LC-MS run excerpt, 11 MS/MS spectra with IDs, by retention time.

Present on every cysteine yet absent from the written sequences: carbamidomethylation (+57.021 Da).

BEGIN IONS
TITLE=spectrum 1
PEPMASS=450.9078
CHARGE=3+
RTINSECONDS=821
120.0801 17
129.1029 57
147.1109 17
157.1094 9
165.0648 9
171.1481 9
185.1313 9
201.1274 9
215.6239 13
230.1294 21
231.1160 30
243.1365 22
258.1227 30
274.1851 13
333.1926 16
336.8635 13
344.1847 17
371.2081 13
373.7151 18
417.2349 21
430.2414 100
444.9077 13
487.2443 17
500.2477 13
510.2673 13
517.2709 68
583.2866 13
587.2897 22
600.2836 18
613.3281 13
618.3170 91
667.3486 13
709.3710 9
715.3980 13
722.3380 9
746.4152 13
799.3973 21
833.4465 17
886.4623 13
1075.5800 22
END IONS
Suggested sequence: QFLESKTSPSAR
Probability correct: 95%
Other contenders: none close
Modifications: none
Precursor error: +5.6 ppm
Explained intensity: 57%
Order not fixed by the main ion series: Q1-F2, L3-E4, S10-R12
Fragment assignments: imm(F) at 120.0801, y(1)-H2O at 157.1094, y(4)²⁺ at 215.6239, b(2)-H2O at 258.1227, y(3) at 333.1926, b(3)-H2O at 371.2081, y(7)²⁺ at 373.7151, y(8)²⁺ at 417.2349, y(4) at 430.2414, precursor-H2O³⁺ at 444.9077, b(4)-H2O at 500.2477, y(5) at 517.2709, b(5)-H2O at 587.2897, y(6) at 618.3170, y(7) at 746.4152, y(8) at 833.4465, y(10) at 1075.5800

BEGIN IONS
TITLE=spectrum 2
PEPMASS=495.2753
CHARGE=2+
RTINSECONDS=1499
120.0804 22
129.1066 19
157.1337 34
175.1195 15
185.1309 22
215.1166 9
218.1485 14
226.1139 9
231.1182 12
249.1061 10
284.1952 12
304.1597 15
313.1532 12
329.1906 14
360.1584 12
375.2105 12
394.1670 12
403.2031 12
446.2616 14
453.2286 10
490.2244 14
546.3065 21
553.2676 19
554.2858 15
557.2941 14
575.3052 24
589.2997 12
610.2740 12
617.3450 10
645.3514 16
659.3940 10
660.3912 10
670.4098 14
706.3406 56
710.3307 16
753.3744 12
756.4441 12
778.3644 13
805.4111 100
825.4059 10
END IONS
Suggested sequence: AIVMEVEAK
Probability correct: 90%
Other contenders: none close
Modifications: none
Precursor error: +9.8 ppm
Explained intensity: 48%
Order not fixed by the main ion series: A1-I2, V6-E7, A8-K9
Fragment assignments: a(2) at 157.1337, b(2) at 185.1309, y(4)-NH3²⁺ at 215.1166, y(2) at 218.1485, b(3) at 284.1952, int. VME at 360.1584, y(7)²⁺ at 403.2031, y(4) at 446.2616, y(5)-H2O at 557.2941, y(5) at 575.3052, y(6) at 706.3406, y(7) at 805.4111, b(8)-H2O at 825.4059

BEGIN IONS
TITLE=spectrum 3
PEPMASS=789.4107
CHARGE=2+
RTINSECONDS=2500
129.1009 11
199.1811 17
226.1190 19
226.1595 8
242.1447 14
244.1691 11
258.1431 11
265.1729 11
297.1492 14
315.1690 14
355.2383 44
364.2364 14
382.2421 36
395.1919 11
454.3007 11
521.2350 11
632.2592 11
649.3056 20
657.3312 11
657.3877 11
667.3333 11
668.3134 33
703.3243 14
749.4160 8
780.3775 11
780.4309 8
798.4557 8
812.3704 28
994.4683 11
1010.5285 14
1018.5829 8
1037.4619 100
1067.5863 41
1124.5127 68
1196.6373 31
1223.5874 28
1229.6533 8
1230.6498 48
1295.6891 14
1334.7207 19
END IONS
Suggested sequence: LLQVSPQYQADMGK
Probability correct: 90%
Other contenders: none close
Modifications: none
Precursor error: +9.4 ppm
Explained intensity: 33%
Order not fixed by the main ion series: L1-Q3, S5-Q7, A10-K14
Fragment assignments: a(2) at 199.1811, int. PQ at 226.1190, int. QVS at 315.1690, b(3) at 355.2383, b(4) at 454.3007, y(5) at 521.2350, y(6) at 649.3056, b(7)-NH3 at 749.4160, y(7) at 812.3704, y(10) at 1124.5127, y(11) at 1223.5874

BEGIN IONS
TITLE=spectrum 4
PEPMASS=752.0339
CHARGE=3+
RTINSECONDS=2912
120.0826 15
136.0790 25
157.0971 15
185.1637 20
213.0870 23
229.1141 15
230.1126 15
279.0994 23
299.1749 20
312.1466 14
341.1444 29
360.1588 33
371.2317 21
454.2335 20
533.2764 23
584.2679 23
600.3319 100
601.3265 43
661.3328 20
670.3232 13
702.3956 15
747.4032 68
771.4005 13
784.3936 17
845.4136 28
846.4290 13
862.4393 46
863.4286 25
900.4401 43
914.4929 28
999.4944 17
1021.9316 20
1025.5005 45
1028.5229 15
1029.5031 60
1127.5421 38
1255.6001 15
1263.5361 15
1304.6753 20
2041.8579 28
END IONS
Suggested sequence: NALKQESEVETYDFPDQIK
Probability correct: 90%
Other contenders: none close
Modifications: none
Precursor error: -0.1 ppm
Explained intensity: 51%
Order not fixed by the main ion series: N1-L3, K4-S7, E10-T11, P15-K19
Fragment assignments: imm(F) at 120.0826, b(3) at 299.1749, int. PDQ at 341.1444, int. DFP at 360.1588, y(3)-NH3 at 371.2317, int. PDQI at 454.2335, y(5) at 600.3319, y(6) at 747.4032, b(7) at 771.4005, y(7)-NH3 at 845.4136, y(7) at 862.4393, b(8) at 900.4401, b(9) at 999.4944, y(8) at 1025.5005, precursor²⁺ at 1127.5421, y(10) at 1255.6001

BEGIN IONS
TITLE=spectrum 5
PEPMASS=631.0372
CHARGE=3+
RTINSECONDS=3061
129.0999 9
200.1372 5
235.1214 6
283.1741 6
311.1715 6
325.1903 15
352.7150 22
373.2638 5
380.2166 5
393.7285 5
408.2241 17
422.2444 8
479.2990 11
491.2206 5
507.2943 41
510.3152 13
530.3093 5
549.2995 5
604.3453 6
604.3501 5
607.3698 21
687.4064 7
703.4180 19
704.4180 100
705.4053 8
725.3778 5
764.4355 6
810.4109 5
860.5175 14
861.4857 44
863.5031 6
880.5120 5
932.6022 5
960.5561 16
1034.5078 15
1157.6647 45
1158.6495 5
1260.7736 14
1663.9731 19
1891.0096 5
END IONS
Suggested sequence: NLPPGGVVPVTGVPPHVVR
Probability correct: 90%
Other contenders: none close
Modifications: none
Precursor error: +3.1 ppm
Explained intensity: 62%
Order not fixed by the main ion series: N1-L2, G5-V8, P9-T11, G12-V13, H16-R19
Fragment assignments: a(2) at 200.1372, int. PH at 235.1214, int. PGGV at 311.1715, b(3) at 325.1903, y(6)²⁺ at 352.7150, y(7)-NH3²⁺ at 393.7285, int. PPGGV at 408.2241, b(4) at 422.2444, int. PPGGVV at 507.2943, y(4) at 510.3152, int. PPHVV at 530.3093, y(5) at 607.3698, y(6)-NH3 at 687.4064, y(6) at 704.4180, y(8) at 860.5175, y(18)-NH3²⁺ at 880.5120, y(11) at 1157.6647, y(17) at 1663.9731

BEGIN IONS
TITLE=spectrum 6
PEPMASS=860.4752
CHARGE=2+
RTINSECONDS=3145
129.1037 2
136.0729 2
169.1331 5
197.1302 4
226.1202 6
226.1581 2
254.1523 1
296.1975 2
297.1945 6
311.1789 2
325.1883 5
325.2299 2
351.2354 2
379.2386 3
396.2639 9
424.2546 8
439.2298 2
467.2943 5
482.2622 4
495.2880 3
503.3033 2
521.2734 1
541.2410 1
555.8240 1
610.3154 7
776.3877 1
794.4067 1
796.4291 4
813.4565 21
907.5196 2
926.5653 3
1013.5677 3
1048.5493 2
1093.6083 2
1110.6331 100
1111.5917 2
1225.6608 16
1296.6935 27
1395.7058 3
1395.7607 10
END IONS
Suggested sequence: KPSPEAPKQSVAPVER
Probability correct: 90%
Other contenders: none close
Modifications: none
Precursor error: +2.5 ppm
Explained intensity: 49%
From protein: Titin (ttn.1, A0A9Q9YIP3)
Order not fixed by the main ion series: S3-A6, K8-Q9, S10-R16
Fragment assignments: int. PV-CO at 169.1331, int. PV at 197.1302, b(2) at 226.1581, int. APK at 297.1945, b(9)²⁺ at 482.2622, b(5)-H2O at 521.2734, y(10)²⁺ at 555.8240, b(6) at 610.3154, y(15)²⁺ at 796.4291, y(9) at 1013.5677, y(10)-NH3 at 1093.6083, y(10) at 1110.6331

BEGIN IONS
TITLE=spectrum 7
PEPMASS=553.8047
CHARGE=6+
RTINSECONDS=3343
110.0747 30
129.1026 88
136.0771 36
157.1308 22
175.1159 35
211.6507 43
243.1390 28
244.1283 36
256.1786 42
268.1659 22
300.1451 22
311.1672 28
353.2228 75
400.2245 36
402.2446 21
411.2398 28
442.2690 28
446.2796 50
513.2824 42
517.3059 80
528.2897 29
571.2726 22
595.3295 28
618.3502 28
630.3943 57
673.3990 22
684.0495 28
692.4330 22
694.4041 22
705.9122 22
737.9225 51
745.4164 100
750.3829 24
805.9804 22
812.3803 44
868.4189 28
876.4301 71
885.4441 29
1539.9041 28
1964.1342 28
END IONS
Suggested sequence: VRPPLEQTRPVQDSTDRLQDIKDIAATVR
Probability correct: 90%
Other contenders: none close
Modifications: none
Precursor error: -0.2 ppm
Explained intensity: 32%
Order not fixed by the main ion series: V1-R2, P4-K22, A26-V28
Fragment assignments: y(1) at 175.1159, int. AAT at 244.1283, b(2) at 256.1786, b(3) at 353.2228, y(4) at 446.2796, y(5) at 517.3059, y(6) at 630.3943, y(7) at 745.4164

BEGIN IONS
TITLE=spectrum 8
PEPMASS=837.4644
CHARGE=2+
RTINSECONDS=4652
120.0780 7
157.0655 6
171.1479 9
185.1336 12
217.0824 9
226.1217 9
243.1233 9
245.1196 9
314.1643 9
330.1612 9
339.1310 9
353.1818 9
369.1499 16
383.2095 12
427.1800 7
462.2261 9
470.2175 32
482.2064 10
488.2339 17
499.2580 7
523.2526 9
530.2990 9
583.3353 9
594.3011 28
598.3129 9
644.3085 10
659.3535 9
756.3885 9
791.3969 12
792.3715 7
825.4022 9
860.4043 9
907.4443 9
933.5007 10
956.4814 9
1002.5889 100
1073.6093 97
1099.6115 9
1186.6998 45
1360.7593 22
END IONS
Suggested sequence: ALESSIAPIVVFASNR
Probability correct: 90%
Other contenders: none close
Modifications: none
Precursor error: -0.3 ppm
Explained intensity: 55%
Order not fixed by the main ion series: A1-E3, P8-V11, F12-R16
Fragment assignments: imm(F) at 120.0780, int. ES at 217.0824, b(5)-H2O at 470.2175, b(5) at 488.2339, y(5) at 594.3011, y(9) at 1002.5889, y(10) at 1073.6093, y(11) at 1186.6998, y(13) at 1360.7593

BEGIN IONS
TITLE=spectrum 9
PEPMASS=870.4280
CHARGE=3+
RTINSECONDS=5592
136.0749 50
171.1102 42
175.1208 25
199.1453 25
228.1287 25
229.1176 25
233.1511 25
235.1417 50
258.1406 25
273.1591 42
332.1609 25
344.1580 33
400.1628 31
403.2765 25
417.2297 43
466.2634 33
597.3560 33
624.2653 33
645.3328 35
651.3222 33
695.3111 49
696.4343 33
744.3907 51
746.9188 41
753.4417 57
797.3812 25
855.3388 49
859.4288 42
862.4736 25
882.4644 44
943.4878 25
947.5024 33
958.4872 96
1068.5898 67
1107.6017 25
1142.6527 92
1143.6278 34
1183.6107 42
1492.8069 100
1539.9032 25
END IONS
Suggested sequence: VYPTYDFACPIVDSVEGVTHALR
Probability correct: 90%
Other contenders: none close
Modifications: only the fixed ones
Precursor error: -0.4 ppm
Explained intensity: 37%
Order not fixed by the main ion series: V1-C9, P10-V12, S14-V15, T19-L22
Fragment assignments: imm(Y) at 136.0749, y(1) at 175.1208, a(2) at 235.1417, y(5) at 597.3560, int. PTYDFA at 695.3111, y(6) at 696.4343, y(14)²⁺ at 746.9188, y(7) at 753.4417, y(8) at 882.4644, y(10) at 1068.5898, y(11) at 1183.6107, y(14) at 1492.8069

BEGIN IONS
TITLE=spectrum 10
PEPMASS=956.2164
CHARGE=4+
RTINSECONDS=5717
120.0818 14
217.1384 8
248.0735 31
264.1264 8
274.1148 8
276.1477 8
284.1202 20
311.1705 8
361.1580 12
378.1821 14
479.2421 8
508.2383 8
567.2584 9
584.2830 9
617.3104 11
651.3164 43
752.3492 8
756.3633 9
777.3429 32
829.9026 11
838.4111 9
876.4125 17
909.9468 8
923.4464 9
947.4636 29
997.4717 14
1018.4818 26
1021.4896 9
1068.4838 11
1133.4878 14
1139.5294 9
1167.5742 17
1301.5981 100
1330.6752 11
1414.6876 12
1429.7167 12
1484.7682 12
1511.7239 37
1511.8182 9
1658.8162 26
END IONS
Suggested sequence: SCLQYVNEEERPLEAVFVFPLPADAAVCHFSAR
Probability correct: 90%
Other contenders: none close
Modifications: only the fixed ones
Precursor error: +0.6 ppm
Explained intensity: 64%
Order not fixed by the main ion series: S1-C2, Q4-V18, P22-A23, H29-R33
Fragment assignments: imm(F) at 120.0818, b(2) at 248.0735, b(3) at 361.1580, y(10)²⁺ at 567.2584, y(5) at 617.3104, y(12)²⁺ at 651.3164, y(14)²⁺ at 756.3633, y(6) at 777.3429, y(15)²⁺ at 829.9026, y(7) at 876.4125, y(8) at 947.4636, y(9) at 1018.4818, y(12) at 1301.5981, y(13) at 1414.6876, b(25)-NH3²⁺ at 1429.7167, y(14) at 1511.7239, y(15) at 1658.8162

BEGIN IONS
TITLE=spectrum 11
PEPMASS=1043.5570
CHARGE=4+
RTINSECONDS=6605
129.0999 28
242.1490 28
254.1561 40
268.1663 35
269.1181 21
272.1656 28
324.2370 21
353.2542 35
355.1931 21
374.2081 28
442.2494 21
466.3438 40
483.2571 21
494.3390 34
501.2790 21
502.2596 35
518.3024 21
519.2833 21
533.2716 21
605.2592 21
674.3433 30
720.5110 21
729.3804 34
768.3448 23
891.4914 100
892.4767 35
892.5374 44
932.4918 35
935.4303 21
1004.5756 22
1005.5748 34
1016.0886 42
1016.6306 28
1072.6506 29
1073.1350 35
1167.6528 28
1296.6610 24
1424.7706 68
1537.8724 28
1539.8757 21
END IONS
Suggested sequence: GTIQTSSAENM[+15.9949]KNTFSTNVIGPLLIIKEYLPYLQTAAK
Probability correct: 90%
Other contenders: none close
Modifications: oxidation on M11
Precursor error: +1.6 ppm
Explained intensity: 38%
Order not fixed by the main ion series: G1-I3, Q4-V19, G21-I25, P31-L33, Q34-K38
Fragment assignments: int. IGP at 268.1663, b(3) at 272.1656, int. YLP at 374.2081, b(5)-H2O at 483.2571, y(5) at 518.3024, y(8) at 891.4914, y(9) at 1004.5756, y(18)²⁺ at 1016.0886, y(19)²⁺ at 1072.6506, y(10) at 1167.6528, y(11) at 1296.6610, y(12) at 1424.7706, y(13) at 1537.8724

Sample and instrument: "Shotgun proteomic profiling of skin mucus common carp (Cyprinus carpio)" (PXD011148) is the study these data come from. The sample was sourced from Cyprinus carpio. The sample: material: skin mucus; treatment: Ichthyophthirius multifiliis exposure by cohabitation; time: 9 days post-exposure; group: exposed 9 days. The protease here was trypsin. Tandem mass spectra were obtained on TripleTOF 5600.